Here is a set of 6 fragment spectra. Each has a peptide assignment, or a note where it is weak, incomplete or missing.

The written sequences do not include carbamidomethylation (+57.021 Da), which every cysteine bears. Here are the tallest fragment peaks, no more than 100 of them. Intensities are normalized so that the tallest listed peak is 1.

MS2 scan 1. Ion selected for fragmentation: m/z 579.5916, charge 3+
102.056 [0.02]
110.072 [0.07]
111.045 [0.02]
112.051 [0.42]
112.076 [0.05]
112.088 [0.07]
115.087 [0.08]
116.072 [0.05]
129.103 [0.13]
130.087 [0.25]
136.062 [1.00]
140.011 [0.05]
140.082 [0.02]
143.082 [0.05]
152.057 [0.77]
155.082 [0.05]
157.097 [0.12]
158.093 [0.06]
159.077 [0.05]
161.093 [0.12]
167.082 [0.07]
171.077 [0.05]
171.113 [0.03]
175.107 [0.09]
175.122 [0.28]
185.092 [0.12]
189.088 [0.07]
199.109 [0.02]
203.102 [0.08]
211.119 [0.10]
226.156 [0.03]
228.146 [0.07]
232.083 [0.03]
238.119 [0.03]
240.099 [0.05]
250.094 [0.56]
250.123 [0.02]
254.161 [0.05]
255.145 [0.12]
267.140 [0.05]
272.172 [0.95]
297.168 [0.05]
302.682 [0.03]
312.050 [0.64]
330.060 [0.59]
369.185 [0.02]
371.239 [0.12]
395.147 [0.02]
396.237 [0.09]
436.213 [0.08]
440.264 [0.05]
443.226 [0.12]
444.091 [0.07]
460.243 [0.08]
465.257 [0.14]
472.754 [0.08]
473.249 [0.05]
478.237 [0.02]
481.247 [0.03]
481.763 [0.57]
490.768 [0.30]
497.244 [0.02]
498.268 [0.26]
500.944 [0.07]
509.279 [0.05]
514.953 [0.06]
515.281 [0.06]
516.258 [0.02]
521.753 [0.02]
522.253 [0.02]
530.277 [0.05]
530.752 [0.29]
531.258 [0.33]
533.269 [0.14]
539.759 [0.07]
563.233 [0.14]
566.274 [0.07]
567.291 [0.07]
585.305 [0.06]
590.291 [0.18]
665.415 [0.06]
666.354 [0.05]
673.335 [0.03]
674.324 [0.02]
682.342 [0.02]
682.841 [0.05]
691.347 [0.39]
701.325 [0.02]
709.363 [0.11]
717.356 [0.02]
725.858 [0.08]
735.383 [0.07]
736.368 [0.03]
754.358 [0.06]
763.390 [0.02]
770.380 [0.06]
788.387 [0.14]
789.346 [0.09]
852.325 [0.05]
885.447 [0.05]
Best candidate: TSS[+79.9663]PDRQPPTGPSSSR
Match confidence: 98%
Taxon: Neurospora crassa
Identified fragments: imm. R-NH3 112.088, y1-NH3 158.093, a2 161.093, b2-H2O 171.077, y1 175.122, b2 189.088, y5(2+) 267.140, y4 436.213, y9(2+) 443.226, y5 533.269, y11(2+) 585.305, y6 590.291, y7-H2O 673.335, y13-H2O(2+) 682.342, y13-NH3(2+) 682.841, y7 691.347, y14-H3PO4(2+) 725.858, b7-H3PO4 754.358, y8-H2O 770.380, y8 788.387, b7 852.325, y9 885.447

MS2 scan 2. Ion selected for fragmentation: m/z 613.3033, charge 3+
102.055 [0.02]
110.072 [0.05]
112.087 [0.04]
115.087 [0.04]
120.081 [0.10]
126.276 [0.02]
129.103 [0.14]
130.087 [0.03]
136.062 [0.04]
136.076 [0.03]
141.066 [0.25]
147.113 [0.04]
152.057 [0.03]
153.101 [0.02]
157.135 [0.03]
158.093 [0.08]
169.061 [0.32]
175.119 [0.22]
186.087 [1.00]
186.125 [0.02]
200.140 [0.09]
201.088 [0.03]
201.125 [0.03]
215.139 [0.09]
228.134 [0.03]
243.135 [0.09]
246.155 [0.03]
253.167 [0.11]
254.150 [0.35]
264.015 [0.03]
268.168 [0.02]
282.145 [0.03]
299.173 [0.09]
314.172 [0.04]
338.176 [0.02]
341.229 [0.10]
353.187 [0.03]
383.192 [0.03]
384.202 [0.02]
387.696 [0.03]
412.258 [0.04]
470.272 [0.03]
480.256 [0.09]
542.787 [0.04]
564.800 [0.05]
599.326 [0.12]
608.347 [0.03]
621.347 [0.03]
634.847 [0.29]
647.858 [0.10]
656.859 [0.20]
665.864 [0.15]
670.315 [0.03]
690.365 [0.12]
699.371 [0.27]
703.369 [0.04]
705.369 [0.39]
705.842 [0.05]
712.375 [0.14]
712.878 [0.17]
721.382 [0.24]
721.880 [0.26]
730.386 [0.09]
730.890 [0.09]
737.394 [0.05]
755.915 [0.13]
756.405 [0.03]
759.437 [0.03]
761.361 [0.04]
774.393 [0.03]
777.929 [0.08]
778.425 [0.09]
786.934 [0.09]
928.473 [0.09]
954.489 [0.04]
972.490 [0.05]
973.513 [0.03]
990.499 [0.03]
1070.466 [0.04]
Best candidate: ANIEALRPTS[+79.9663]PQSFAR
Match confidence: 98%
Taxon: Neurospora crassa
Identified fragments: imm. E 102.055, imm. R-NH3 112.087, imm. F 120.081, a2 158.093, b2-NH3 169.061, y1 175.119, b2 186.087, int NI-CO 200.140, int EA 201.088, int IE-CO 215.139, int NI 228.134, int IE 243.135, y2 246.155, b3-NH3 282.145, b3 299.173, int IEA 314.172, int ALR 341.229, y6(2+) 353.187, y7-H3PO4(2+) 387.696, int EALR 470.272, y4 480.256, y10-H3PO4(2+) 564.800, y12-H3PO4(2+) 656.859, y6 705.369, y12(2+) 705.842, y13-H3PO4(2+) 721.382, y13-H3PO4(2+) M+1 721.880, y13-H2O(2+) 761.361, y7-H3PO4 774.393, y14-H3PO4(2+) 777.929, y14-H3PO4(2+) M+1 778.425, y9-H3PO4 972.490, y9 1070.466

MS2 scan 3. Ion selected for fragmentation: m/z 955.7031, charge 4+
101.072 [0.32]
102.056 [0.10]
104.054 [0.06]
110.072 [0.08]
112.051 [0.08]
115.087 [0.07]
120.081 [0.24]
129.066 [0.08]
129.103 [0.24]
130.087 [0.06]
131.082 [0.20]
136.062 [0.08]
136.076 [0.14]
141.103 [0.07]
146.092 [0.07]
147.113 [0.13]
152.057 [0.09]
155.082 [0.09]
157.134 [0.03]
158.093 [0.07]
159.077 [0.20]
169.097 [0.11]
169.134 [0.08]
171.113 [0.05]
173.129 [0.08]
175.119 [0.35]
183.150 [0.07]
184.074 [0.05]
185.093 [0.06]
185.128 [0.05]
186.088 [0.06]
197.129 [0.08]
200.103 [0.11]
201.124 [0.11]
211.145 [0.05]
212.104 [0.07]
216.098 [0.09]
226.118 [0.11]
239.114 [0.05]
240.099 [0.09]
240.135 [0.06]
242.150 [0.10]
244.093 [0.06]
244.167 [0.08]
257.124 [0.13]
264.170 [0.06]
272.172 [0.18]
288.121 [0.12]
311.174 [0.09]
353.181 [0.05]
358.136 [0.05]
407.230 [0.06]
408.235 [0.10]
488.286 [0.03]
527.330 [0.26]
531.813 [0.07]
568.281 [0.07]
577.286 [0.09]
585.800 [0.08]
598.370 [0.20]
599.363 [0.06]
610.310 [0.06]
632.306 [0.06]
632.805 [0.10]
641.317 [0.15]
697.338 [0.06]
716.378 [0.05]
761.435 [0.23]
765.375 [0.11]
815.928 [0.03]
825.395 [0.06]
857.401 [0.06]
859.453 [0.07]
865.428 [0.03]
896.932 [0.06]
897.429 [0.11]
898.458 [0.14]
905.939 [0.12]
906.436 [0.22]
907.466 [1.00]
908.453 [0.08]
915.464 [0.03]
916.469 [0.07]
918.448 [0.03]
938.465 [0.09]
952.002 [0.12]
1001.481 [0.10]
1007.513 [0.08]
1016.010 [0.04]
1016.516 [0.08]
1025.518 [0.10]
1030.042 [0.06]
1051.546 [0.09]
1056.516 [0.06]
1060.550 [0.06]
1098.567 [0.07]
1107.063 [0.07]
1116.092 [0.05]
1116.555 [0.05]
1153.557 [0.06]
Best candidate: LSQQTTHTQQQIQAQGQS[+79.9663]YSRPTS[+79.9663]TLYAPIAAR
Match confidence: 10%
Other possibilities: LSQQTTHTQQQIQAQGQSYS[+79.9663]RPTS[+79.9663]TLYAPIAAR, 10%; LSQQTTHTQQQIQAQGQSYSRPTS[+79.9663]T[+79.9663]LYAPIAAR, 5%; LSQQTTHTQQQIQAQGQS[+79.9663]YSRPTST[+79.9663]LYAPIAAR, 5%; something unlisted, 70%
Too few site-determining ions to place the modification firmly.
Identified fragments (first sequence): imm. Q 101.072, imm. H 110.072, imm. Y 136.076, y1-NH3 158.093, a2 173.129, y1 175.119, b2 201.124, int AQG 257.124, y5(2+) 264.170, b3-H2O 311.174, y9(2+) 488.286, y5 527.330, b10-H2O(2+) 568.281, b10(2+) 577.286, y6 598.370, b11-H2O(2+) 632.306, b11-NH3(2+) 632.805, b11(2+) 641.317, y7 761.435, y15-NH3(2+) 865.428, y16-H3PO4(2+) 908.453, b9 1025.518, b10 1153.557

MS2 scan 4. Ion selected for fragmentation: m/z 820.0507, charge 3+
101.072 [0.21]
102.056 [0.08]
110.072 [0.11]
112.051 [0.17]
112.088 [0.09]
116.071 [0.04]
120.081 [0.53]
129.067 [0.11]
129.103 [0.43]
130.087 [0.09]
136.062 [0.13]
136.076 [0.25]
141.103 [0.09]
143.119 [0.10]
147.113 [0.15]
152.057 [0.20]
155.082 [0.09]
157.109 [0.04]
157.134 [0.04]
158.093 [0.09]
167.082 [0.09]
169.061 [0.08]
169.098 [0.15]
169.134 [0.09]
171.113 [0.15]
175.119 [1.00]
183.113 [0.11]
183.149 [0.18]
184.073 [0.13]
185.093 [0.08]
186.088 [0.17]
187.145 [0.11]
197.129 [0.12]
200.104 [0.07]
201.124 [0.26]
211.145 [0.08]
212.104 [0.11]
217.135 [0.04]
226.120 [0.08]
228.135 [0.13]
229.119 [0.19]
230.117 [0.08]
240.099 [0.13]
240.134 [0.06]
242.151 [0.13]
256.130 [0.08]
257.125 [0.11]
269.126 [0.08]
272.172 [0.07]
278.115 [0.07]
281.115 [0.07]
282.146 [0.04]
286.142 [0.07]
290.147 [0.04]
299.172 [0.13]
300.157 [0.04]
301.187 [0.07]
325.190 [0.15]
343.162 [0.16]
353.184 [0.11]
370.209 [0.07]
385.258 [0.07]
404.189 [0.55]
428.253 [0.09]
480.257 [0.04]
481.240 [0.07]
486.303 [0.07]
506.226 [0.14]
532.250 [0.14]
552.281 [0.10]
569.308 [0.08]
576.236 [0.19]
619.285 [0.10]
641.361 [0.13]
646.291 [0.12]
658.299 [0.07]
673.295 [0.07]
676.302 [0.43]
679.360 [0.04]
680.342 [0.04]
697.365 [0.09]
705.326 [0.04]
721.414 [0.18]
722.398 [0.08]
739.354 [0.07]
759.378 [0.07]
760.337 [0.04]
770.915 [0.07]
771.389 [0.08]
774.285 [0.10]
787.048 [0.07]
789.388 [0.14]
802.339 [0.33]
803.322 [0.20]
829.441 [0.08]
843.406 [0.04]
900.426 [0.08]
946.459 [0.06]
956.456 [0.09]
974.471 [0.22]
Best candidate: QQLQAQYGGLDALGQLGSGGS[+79.9663]SSR
Match confidence: 45%
Other possibilities: QQLQAQYGGLDALGQLGSGGSSS[+79.9663]R, 20%; QQLQAQYGGLDALGQLGSGGSS[+79.9663]SR, 20%; something unlisted, 15%
Too few site-determining ions to place the modification firmly.
Taxon: Neurospora crassa
Identified fragments (first sequence): a1 101.072, imm. R-NH3 112.088, imm. Y 136.076, y1-H2O 157.109, y1-NH3 158.093, y1 175.119, int GGL 228.135, b2-NH3 240.099, int ALG 242.151, b2 257.125, int YGG 278.115, int GLD 286.142, int LGQ 299.172, int LDA 300.157, int GGLD 343.162, b3-NH3 353.184, b3 370.209, b4-H2O 480.257, b4-NH3 481.240, y6-H3PO4 532.250, b5-NH3 552.281, b5 569.308, y7-H3PO4 619.285, y8-H3PO4 676.302, b6-H2O 679.360, b6-NH3 680.342, b6 697.365, y8 774.285, y9-H3PO4 789.388, b7-NH3 843.406, b8-NH3 900.426, b9-H2O 956.456, b9 974.471

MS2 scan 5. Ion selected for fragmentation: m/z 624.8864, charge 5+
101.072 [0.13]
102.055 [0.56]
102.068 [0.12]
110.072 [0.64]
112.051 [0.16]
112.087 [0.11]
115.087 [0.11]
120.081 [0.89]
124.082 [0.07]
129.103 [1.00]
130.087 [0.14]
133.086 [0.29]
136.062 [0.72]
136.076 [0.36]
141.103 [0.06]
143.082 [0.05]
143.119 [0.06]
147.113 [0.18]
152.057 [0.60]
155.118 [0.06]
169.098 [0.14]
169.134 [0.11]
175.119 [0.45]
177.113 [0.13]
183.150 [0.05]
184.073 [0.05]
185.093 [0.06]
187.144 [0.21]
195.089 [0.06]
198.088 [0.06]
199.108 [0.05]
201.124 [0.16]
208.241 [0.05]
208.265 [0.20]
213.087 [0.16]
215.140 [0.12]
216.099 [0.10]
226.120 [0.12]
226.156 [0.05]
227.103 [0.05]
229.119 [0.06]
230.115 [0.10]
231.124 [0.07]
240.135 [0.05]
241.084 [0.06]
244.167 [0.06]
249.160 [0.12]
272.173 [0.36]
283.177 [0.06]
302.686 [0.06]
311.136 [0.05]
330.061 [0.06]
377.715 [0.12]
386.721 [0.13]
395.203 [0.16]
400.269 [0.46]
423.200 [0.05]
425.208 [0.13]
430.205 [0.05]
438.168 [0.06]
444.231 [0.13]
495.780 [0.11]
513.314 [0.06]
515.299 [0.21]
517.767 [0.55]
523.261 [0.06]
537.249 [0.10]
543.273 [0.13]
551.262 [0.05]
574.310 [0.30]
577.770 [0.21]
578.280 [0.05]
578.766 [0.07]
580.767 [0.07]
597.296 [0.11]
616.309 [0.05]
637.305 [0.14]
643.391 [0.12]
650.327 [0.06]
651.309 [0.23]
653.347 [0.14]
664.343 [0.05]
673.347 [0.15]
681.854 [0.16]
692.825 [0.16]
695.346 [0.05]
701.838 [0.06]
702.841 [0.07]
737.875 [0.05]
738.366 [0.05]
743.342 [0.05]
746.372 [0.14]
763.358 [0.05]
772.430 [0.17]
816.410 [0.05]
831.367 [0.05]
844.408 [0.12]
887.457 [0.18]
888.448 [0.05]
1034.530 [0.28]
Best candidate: IDGHQVGHPSGS[+79.9663]FTEENTIFDEKDKPR
Match confidence: 50%
Other possibilities: IDGHQVGHPS[+79.9663]GSFTEENTIFDEKDKPR, 45%
Too few site-determining ions to place the modification firmly.
Taxon: Neurospora crassa
Identified fragments (first sequence): imm. Q 101.072, imm. E 102.055, imm. H 110.072, imm. R-NH3 112.087, imm. F 120.081, y1 175.119, int PS 185.093, int TI-CO 187.144, int GH 195.089, int NT-H2O 198.088, a2 201.124, int TI 215.140, int NT 216.099, int KP 226.156, b2 229.119, y2 272.173, y6-H2O(2+) 377.715, y6(2+) 386.721, a4 395.203, y3 400.269, b4 423.200, y7(2+) 444.231, y4 515.299, y8(2+) 517.767, a5 523.261, b5 551.262, y9(2+) 574.310, b12-H3PO4(2+) 577.770, y5 643.391, b6 650.327, b13-H3PO4(2+) 651.309, y11-NH3(2+) 673.347, y11(2+) 681.854, b14-H3PO4(2+) 701.838, y12-NH3(2+) 737.875, y12(2+) 746.372, y6 772.430, a8 816.410, b8 844.408, y7 887.457, y8 1034.530

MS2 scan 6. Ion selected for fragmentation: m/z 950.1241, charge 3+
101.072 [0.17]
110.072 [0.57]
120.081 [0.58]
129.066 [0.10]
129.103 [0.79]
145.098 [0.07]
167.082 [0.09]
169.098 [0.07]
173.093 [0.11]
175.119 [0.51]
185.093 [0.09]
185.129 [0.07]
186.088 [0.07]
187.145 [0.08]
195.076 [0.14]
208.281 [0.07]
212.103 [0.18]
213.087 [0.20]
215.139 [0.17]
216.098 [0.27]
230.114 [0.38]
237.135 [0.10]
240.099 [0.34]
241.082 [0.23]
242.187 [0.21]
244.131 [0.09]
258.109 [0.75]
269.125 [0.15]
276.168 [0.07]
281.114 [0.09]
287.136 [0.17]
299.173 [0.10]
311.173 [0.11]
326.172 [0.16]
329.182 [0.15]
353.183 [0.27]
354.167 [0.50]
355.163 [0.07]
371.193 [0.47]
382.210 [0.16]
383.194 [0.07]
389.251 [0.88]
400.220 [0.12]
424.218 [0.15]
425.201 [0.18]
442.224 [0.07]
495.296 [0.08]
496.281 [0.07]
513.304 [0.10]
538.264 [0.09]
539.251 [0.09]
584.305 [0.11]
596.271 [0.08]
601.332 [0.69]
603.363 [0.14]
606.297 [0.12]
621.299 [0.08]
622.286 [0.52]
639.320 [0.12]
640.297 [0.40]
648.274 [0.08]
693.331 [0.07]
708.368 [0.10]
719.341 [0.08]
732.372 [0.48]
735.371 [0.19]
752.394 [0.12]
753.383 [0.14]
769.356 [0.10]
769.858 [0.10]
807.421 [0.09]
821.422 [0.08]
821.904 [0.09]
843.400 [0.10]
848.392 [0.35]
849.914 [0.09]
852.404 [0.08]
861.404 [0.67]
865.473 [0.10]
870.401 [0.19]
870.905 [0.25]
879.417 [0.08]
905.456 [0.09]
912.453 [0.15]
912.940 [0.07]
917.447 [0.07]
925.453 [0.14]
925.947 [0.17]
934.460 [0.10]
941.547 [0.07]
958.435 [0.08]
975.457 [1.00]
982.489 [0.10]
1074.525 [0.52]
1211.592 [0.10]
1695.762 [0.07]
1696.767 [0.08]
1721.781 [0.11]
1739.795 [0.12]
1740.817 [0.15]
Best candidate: QELANTLLKPS[+79.9663]TSSSHVNEMPDLTR
Match confidence: 35%
Other possibilities: QELANTLLKPSTS[+79.9663]SSHVNEMPDLTR, 30%; QELANTLLKPST[+79.9663]SSSHVNEMPDLTR, 15%; QELANTLLKPSTSS[+79.9663]SHVNEMPDLTR, 10%
Too few site-determining ions to place the modification firmly.
Taxon: Neurospora crassa
Identified fragments (first sequence): a1 101.072, imm. H 110.072, y1 175.119, int PD-CO 185.093, int LA 185.129, int AN 186.088, int TL-CO 187.145, int PD 213.087, int TL 215.139, int NT 216.098, a2 230.114, int HV 237.135, b2-H2O 240.099, b2-NH3 241.082, int LK 242.187, y4-NH3(2+) 244.131, b2 258.109, int ANT-H2O 269.125, y2 276.168, int ANT 287.136, int LAN 299.173, int NTL-H2O 311.173, int PDL 326.172, int NTL 329.182, b3-H2O 353.183, b3-NH3 354.167, b3 371.193, y3 389.251, int LANT 400.220, b4-H2O 424.218, b4-NH3 425.201, b5-H2O 538.264, b5-NH3 539.251, y5-NH3 584.305, y5 601.332, y10(2+) 606.297, b6-NH3 640.297, y12(2+) 693.331, y6 732.372, b7-H2O 752.394, b7-NH3 753.383, y7-H2O 843.400, b8-H2O 865.473, y16-H3PO4(2+) 870.401, y16-H3PO4(2+) M+1 870.905, b16-NH3(2+) 879.417, y17-H3PO4(2+) 934.460, y8-NH3 958.435, y8 975.457, y9 1074.525, y10 1211.592, y16-H3PO4 1739.795

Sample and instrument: Organism of origin: Neurospora crassa. Digestion enzyme: trypsin. The data come from Q Exactive.